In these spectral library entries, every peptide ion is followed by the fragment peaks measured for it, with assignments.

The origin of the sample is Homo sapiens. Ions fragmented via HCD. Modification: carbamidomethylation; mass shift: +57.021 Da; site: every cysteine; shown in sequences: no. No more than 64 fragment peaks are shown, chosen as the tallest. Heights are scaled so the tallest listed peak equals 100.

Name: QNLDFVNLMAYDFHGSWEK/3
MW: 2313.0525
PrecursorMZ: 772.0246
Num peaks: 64
101.07 26 a1
104.05 50 immonium M
110.07 28 immonium H
120.08 100 immonium F
129.10 24 y1-H2O
130.09 24 y1-NH3
136.08 42 immonium Y
147.11 37 y1
159.09 12 immonium W
181.06 30
183.11 17
198.09 40
200.14 61 internal-NL-CO
209.06 12
214.12 48 internal-VN
217.14 13
219.15 23 internal-FV-CO
225.10 35 b2-H2O
226.08 46 b2-NH3
228.13 46 internal-NL
229.12 23 internal-LD
235.11 33 internal-AY
243.11 48 b2
247.14 13 internal-FV
258.14 15 y2-H2O
263.10 38 internal-DF
276.16 15 y2
294.14 20
311.17 32
327.20 23 internal-VNL
338.18 14 b3-H2O
339.17 54 b3-NH3
356.19 15 b3
359.18 25 internal-NLM
361.19 28 internal-FVN
372.18 18 y6++
376.19 15 internal-LDF
391.16 30
408.19 20
437.17 16
445.71 12 y7++
453.21 29 b4-H2O
454.19 80 b4-NH3
462.24 15 y3
549.27 12 y4
572.28 13
584.76 17 y9++
589.30 16
600.28 30 b5-H2O
601.27 22
606.29 78 y5
620.27 19 y10++
685.80 21 y11++
699.34 20 b6-H2O
700.33 12 b6-NH3
743.35 58 y6
813.39 57 b7-H2O
831.40 13 b7
890.41 56 y7
926.47 31 b8-H2O
1005.44 47 y8
1168.51 59 y9
1239.54 86 y10
1370.58 46 y11
Chance of being right: 99%